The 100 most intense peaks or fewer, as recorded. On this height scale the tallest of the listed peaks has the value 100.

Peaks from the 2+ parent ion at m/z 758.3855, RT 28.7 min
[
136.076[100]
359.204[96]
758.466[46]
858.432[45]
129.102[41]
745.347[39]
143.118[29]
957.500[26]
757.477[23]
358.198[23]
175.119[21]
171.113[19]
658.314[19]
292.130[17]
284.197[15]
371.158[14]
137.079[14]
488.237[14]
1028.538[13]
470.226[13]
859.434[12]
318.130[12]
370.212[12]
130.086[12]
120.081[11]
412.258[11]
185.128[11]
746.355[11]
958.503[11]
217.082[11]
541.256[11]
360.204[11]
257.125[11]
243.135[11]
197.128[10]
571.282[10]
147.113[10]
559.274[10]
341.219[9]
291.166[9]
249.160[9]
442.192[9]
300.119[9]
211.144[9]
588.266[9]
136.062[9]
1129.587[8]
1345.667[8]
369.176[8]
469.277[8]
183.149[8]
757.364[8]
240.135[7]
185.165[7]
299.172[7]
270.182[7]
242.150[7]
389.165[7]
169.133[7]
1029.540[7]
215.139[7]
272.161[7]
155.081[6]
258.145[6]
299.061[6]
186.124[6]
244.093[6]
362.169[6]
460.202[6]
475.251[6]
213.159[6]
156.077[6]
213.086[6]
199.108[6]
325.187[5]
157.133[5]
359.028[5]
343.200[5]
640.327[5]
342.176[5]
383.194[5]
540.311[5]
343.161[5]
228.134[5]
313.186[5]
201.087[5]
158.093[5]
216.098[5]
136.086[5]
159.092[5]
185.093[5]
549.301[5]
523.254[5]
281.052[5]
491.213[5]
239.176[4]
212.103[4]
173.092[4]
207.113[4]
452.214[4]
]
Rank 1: AVSETAVISSPDPSR
Confidence: 99%
Monoisotopic mass: 1514.7577 Da
Error: -0.8 ppm
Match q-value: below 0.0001
Protein match: Acyl-coenzyme A synthetase ACSM2, mitochondrial (Acsm2, Q8K0L3)
Protein positions: 488-502
Organism: Mus musculus
Neutral mass: 1514.756 Da
Termini: one end was not made by the enzyme
Order not shown by the fragments: A1-V2, P11-D12, P13-S14
Fragment matches:
143.118 → a2
158.093 → y1-NH3
171.113 → b2
175.119 → y1
240.135 → b3-H2O
258.145 → b3
272.161 → TAV internal
284.197 → AVI internal
300.119 → SPD internal
318.130 → SET internal
342.176 → y3-NH3
359.204 → y3
360.204 → y3 isotope
369.176 → b4-H2O
389.165 → SETA internal
470.226 → b5-H2O
488.237 → b5
541.256 → b6-H2O
559.274 → b6
571.282 → y5
640.327 → b7-H2O
658.314 → y6
745.347 → y7
746.355 → y7 isotope
858.432 → y8
859.434 → y8 isotope
957.500 → y9
958.503 → y9 isotope
1028.538 → y10
1029.540 → y10 isotope
1129.587 → y11
1345.667 → y13

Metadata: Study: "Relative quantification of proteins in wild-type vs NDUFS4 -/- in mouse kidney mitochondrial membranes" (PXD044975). The sample analysed here came from Mus musculus. Experimental condition: material: kidney mitochondrial membranes; genotype: wild type; health: healthy; time: age 4-5 weeks. Proteolysis: trypsin. The instrument was Q Exactive HF, and the fragmentation method was HCD.